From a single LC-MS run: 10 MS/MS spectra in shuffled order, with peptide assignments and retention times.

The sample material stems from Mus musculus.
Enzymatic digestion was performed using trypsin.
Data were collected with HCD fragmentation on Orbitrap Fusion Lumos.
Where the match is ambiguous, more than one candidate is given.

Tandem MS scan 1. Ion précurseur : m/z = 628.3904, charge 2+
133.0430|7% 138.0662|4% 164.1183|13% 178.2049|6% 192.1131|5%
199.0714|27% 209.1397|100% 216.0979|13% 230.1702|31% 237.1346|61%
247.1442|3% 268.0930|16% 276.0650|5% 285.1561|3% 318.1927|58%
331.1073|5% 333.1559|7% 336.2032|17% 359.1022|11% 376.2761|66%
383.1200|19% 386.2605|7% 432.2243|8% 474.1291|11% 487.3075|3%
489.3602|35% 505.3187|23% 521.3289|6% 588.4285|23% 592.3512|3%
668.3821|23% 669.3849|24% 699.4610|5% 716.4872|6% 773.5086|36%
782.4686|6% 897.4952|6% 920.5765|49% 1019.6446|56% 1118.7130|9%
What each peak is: 376.28 -> y1 +K[TMT6plex]; 489.36 -> y2 +I; 588.43 -> y3 +V; 716.49 -> y4 +Q; 773.51 -> y5 +G; 920.58 -> y6 +F; 1019.64 -> y7 +V; 1118.71 -> y8 +V; 237.13 -> b2 +HV; 336.20 -> b3 +V; 699.46 -> y4-NH3; 318.19 -> b3-H2O; 209.14 -> a2; 247.14 -> int. VF; 285.16 -> int. GQV; 333.16 -> int. FGQ; 432.22 -> int. VFGQ; 230.17 -> cleaved tag
Candidate sequences: {"HVVFGQVIK[TMT6plex]": "99%"}
Recorded at 44.4 min

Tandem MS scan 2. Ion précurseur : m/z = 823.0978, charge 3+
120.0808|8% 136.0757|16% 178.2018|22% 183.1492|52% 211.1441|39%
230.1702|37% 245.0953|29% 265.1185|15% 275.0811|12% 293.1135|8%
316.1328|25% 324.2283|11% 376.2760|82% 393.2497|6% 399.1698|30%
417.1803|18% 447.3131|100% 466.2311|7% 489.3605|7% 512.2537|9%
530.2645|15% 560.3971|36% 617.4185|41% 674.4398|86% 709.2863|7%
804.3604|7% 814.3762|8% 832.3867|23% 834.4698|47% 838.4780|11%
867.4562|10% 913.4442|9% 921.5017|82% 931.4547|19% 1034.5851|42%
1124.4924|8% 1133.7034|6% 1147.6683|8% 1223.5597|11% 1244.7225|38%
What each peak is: 376.28 -> y1 +K[TMT6plex]; 447.31 -> y2 +A; 560.40 -> y3 +L; 617.42 -> y4 +G; 674.44 -> y5 +G; 834.47 -> y6 +C[Carbamidomethyl]; 921.50 -> y7 +S; 1034.59 -> y8 +L; 1147.67 -> y9 +I; 1244.72 -> y10 +P; 293.11 -> b2 +YE; 709.29 -> b6; 1124.49 -> b10; 1223.56 -> b11 +V; 804.36 -> b7-H2O; 265.12 -> a2; 183.15 -> int. PI-CO; 211.14 -> int. PI; 245.10 -> int. PM[Oxidation]; 275.08 -> int. C[Carbamidomethyl]GG; 316.13 -> int. PM[Oxidation]A; 324.23 -> int. PIL; 417.18 -> int. PM[Oxidation]AT; 530.26 -> int. PM[Oxidation]ATL; 136.08 -> immonium Y; 230.17 -> cleaved tag
Candidate sequences: {"YEPM[Oxidation]ATLSTNVPILSC[Carbamidomethyl]GGLAK[TMT6plex]": "95%"}
Recorded at 63.9 min

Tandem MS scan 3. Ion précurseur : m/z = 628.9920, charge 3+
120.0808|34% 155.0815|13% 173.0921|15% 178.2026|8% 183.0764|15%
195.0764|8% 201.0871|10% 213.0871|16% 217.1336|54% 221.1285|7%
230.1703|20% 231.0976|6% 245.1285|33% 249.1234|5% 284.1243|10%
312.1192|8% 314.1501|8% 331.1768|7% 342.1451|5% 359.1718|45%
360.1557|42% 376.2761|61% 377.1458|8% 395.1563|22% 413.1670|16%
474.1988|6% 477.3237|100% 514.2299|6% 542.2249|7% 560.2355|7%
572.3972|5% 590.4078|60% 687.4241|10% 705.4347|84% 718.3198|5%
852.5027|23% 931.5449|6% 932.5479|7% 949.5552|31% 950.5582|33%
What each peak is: 376.28 -> y1 +K[TMT6plex]; 477.32 -> y2 +T; 590.41 -> y3 +L; 705.43 -> y4 +D; 852.50 -> y5 +F; 949.56 -> y6 +P; 201.09 -> b2 +EA; 572.40 -> y3-H2O; 687.42 -> y4-H2O; 931.54 -> y6-H2O; 183.08 -> b2-H2O; 312.12 -> b3-H2O; 413.17 -> b4-H2O; 560.24 -> b5-H2O; 173.09 -> a2; 213.09 -> int. ET-H2O; 217.13 -> int. FP-CO; 221.13 -> int. TF-CO; 231.10 -> int. ET; 245.13 -> int. FP; 249.12 -> int. TF; 359.17 -> int. PFN; 360.16 -> int. PFD; 474.20 -> int. NPFD; 718.32 -> int. PFNPFD; 120.08 -> immonium F; 230.17 -> cleaved tag; 950.56 -> y6 13C
Candidate sequences: {"EAETFPFNPFDLTK[TMT6plex]": "99%"}
Recorded at 73.6 min

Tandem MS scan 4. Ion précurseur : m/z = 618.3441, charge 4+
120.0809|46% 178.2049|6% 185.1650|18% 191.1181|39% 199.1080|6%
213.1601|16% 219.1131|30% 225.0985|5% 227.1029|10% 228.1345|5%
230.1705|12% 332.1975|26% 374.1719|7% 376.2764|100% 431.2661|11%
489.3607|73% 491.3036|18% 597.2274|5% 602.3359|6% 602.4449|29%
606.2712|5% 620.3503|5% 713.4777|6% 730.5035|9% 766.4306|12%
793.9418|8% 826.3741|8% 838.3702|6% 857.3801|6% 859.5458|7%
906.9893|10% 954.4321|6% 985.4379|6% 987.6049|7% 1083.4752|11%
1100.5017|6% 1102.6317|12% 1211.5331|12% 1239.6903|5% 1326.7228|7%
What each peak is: 376.28 -> y1 +K[TMT6plex]; 489.36 -> y2 +I; 602.44 -> y3 +L; 730.50 -> y4 +Q; 859.55 -> y5 +E; 987.60 -> y6 +Q; 1102.63 -> y7 +D; 1239.69 -> y8 +H; 620.35 -> y8²⁺; 1326.72 -> y9 +S; 793.94 -> y11²⁺ +FL; 906.99 -> y13²⁺ +PE; 219.11 -> b2 +AF; 332.20 -> b3 +I; 431.27 -> b4 +V; 713.48 -> y4-NH3; 191.12 -> a2; 185.17 -> int. IV-CO; 199.11 -> int. PE-CO; 213.16 -> int. IV; 225.10 -> int. SH; 227.10 -> int. PE; 228.13 -> int. LN; 374.17 -> int. PEF; 120.08 -> immonium F; 230.17 -> cleaved tag
Candidate sequences: {"AFIVLNPEFLSHDQEQLIK[TMT6plex]": "99%"}
Recorded at 68.4 min

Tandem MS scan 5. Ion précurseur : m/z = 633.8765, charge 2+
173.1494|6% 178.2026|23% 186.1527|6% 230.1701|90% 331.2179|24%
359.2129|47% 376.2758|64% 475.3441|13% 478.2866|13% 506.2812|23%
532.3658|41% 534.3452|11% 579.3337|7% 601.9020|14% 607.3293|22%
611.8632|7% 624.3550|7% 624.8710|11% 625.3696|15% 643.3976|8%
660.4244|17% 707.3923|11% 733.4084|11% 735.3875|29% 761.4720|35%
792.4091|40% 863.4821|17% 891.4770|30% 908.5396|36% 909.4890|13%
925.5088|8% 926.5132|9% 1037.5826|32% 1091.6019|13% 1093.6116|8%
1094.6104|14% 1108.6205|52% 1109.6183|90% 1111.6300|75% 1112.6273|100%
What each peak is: 376.28 -> y1 +K[TMT6plex]; 475.34 -> y2 +V; 532.37 -> y3 +G; 660.42 -> y4 +Q; 761.47 -> y5 +T; 908.54 -> y6 +F; 359.21 -> b1 +[TMT6plex]-E; 506.28 -> b2 +F; 607.33 -> b3 +T; 735.39 -> b4 +Q; 792.41 -> b5 +G; 891.48 -> b6 +V; 643.40 -> y4-NH3; 331.22 -> a1; 478.29 -> a2; 579.33 -> a3; 707.39 -> a4; 863.48 -> a6; 624.87 -> prec-H2O²⁺; 625.37 -> prec-NH3²⁺; 230.17 -> cleaved tag
Candidate sequences: {"[TMT6plex]-EFTQGVK[TMT6plex]": "99%"}
Recorded at 41.2 min

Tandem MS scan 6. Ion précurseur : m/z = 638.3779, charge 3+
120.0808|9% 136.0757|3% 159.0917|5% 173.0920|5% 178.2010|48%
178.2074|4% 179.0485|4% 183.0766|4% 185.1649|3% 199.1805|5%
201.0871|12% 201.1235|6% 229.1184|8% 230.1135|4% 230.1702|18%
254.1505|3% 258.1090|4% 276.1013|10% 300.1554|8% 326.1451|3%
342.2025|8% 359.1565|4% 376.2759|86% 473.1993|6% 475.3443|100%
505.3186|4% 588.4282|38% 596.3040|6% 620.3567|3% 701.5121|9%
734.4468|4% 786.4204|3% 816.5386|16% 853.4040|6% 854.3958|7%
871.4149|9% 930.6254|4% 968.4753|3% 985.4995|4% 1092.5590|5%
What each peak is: 376.28 -> y1 +K[TMT6plex]; 475.34 -> y2 +V; 588.43 -> y3 +L; 701.51 -> y4 +L; 816.54 -> y5 +D; 201.09 -> b2 +EA; 300.16 -> b3 +V; 871.41 -> b8; 183.08 -> b2-H2O; 596.30 -> b6-H2O; 853.40 -> b8-H2O; 854.40 -> b8-NH3; 173.09 -> a2; 201.12 -> int. LD-CO; 229.12 -> int. LD; 230.11 -> int. TQ; 258.11 -> int. QE; 342.20 -> int. LLD; 359.16 -> int. TQE; 473.20 -> int. NTQE; 230.17 -> cleaved tag
Candidate sequences: {"EAVVNTQELLDLLVK[TMT6plex]": "99%"}
Recorded at 78.2 min

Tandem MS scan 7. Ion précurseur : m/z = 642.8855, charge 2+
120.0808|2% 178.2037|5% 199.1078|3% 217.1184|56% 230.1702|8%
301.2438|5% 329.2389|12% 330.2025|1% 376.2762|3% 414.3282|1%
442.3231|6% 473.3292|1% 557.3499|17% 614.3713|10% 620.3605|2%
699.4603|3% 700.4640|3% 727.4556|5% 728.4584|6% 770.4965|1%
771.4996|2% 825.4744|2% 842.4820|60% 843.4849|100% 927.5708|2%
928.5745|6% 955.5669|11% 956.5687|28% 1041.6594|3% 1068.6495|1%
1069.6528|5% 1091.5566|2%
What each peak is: 217.12 -> y2 +PT; 330.20 -> y3 +L; 329.24 -> b1 +[TMT6plex]-V; 442.32 -> b2 +I; 557.35 -> b3 +D; 614.37 -> b4 +G; 727.46 -> b5 +L; 842.48 -> b6 +D; 955.57 -> b7 +L; 1068.65 -> b8 +L; 199.11 -> y2-H2O; 301.24 -> a1; 414.33 -> a2; 699.46 -> a5; 927.57 -> a7; 230.17 -> cleaved tag
Candidate sequences: {"[TMT6plex]-VIDGLDLLPT": "99%"}
Recorded at 75.5 min

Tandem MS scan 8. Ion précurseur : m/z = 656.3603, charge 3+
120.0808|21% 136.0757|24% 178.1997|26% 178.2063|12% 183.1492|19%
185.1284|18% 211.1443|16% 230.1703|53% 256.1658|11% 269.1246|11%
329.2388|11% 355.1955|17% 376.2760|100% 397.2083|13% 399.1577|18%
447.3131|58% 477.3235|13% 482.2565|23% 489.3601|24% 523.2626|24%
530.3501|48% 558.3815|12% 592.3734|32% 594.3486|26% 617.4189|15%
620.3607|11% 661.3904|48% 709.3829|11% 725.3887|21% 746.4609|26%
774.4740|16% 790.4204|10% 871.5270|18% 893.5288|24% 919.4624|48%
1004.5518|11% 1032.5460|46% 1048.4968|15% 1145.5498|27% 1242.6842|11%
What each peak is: 376.28 -> y1 +K[TMT6plex]; 447.31 -> y2 +A; 594.35 -> y3 +M[Oxidation]; 725.39 -> y4 +M; 523.26 -> b5; 790.42 -> b8 +PGL; 919.46 -> b9 +E; 1032.55 -> b10 +L; 1242.68 -> b12 +PL; 530.35 -> y3-CH4SO; 661.39 -> y4-CH4SO; 774.47 -> y5-CH4SO; 871.53 -> y6-CH4SO; 269.12 -> b3-H2O; 1004.55 -> a10; 397.21 -> int. PGLE; 230.17 -> cleaved tag
Candidate sequences: {"NATVHPGLELPLMM[Oxidation]AK[TMT6plex]": "98%"}
Recorded at 59.6 min

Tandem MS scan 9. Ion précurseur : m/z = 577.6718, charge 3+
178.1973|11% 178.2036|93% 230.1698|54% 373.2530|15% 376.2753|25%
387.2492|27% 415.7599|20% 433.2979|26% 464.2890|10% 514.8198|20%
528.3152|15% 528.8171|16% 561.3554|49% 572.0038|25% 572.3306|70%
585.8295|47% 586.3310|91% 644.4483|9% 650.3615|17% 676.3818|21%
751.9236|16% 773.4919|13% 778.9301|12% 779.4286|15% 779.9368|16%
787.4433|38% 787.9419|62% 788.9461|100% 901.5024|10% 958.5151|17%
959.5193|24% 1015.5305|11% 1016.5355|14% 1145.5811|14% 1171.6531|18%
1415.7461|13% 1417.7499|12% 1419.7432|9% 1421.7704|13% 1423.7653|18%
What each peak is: 376.28 -> y1 +K[TMT6plex]; 433.30 -> y2 +G; 561.36 -> y3 +Q; 676.38 -> y4 +N[Deamidated]; 958.52 -> y7 +GPQ; 644.45 -> b2 +[TMT6plex]-K[TMT6plex]G; 773.49 -> b3 +E; 387.25 -> b3²⁺; 415.76 -> b4²⁺ +G; 464.29 -> b5²⁺ +P; 528.32 -> b6²⁺ +Q; 585.83 -> b7²⁺ +N[Deamidated]; 230.17 -> cleaved tag; 528.82 -> b6²⁺ 13C
Candidate sequences: {"[TMT6plex]-K[TMT6plex]GEGPQN[Deamidated]QGK[TMT6plex]": "99%"}
Recorded at 22.3 min

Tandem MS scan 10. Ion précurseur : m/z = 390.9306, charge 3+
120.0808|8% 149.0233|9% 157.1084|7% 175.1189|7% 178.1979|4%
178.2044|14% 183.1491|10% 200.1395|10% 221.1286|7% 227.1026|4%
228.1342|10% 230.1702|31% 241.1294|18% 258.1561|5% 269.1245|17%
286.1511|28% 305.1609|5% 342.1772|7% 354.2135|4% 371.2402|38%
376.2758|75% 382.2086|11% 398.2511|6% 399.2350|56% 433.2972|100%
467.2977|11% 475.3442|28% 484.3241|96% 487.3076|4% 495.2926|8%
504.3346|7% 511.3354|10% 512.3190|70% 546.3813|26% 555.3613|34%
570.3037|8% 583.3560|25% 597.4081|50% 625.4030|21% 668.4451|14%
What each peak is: 376.28 -> y1 +K[TMT6plex]; 475.34 -> y2 +V; 286.15 -> b2 +RE; 399.24 -> b3 +L; 512.32 -> b4 +L; 583.36 -> b5 +A; 269.12 -> b2-NH3; 382.21 -> b3-NH3; 495.29 -> b4-NH3; 258.16 -> a2; 371.24 -> a3; 484.32 -> a4; 555.36 -> a5; 230.17 -> cleaved tag
Candidate sequences: {"RELLALVK[TMT6plex]": "99%"}
Recorded at 51.9 min